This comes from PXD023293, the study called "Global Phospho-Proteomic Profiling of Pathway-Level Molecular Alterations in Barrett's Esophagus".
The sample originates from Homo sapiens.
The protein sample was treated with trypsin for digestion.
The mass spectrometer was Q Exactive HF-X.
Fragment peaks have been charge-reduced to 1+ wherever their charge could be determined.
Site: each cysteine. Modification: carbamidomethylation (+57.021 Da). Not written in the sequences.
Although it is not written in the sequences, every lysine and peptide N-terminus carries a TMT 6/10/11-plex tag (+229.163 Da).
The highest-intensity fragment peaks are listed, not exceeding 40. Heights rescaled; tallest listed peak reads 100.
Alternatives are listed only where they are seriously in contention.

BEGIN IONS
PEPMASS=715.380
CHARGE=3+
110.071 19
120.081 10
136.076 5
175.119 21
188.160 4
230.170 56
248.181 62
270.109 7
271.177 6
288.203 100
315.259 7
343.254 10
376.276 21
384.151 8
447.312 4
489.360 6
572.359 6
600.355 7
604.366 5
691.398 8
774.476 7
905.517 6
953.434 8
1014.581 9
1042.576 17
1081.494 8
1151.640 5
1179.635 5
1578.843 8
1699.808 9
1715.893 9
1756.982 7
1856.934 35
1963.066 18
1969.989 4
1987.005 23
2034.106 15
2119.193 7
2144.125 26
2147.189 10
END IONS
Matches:
1. LQEFSKEEEYDIR	99%
PTMs: only the fixed ones
Chemical formula: C90[13C]8H152N20[15N]2O31
Share of listed intensity explained: 49%
Backbone bonds with an ion: 5 of 12
Labelled peaks: [(120.081, "imm(F)"), (136.076, "imm(Y)"), (175.119, "y1"), (230.170, "whole tag"), (271.177, "y2-NH3"), (288.203, "y2"), (315.259, "a1"), (343.254, "b1"), (572.359, "a3"), (600.355, "b3"), (1578.843, "b9"), (1856.934, "b11"), (2144.125, "parent")]